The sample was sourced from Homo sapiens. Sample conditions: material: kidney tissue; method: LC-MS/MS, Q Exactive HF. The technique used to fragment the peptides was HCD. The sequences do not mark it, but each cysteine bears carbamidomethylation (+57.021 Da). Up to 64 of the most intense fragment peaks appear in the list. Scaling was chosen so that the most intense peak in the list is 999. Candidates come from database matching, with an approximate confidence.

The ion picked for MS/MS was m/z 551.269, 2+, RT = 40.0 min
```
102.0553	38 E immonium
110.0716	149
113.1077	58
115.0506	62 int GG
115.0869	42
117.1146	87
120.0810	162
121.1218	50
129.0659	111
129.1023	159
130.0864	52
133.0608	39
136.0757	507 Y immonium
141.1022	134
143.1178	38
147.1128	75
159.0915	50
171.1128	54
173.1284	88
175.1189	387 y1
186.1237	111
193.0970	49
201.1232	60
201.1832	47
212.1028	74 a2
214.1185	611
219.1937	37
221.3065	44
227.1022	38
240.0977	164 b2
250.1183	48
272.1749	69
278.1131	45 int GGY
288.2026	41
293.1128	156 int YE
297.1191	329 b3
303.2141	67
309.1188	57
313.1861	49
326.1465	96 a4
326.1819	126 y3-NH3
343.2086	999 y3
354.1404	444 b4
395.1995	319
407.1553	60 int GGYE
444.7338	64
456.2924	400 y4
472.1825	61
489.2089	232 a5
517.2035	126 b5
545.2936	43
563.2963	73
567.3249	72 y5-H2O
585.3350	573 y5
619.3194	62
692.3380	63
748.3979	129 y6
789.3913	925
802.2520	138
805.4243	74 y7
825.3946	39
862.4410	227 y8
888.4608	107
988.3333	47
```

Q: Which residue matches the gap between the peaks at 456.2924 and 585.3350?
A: They sit 129.0426 apart, and that matches glutamate (E) (residue mass 129.0426).

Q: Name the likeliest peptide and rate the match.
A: [Gln->pyro-Glu]-QQGGYEIPAR 99%

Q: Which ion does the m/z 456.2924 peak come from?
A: Peak m/z 456.2924 -> y4: the last 4 residues (IPAR), charge 1+.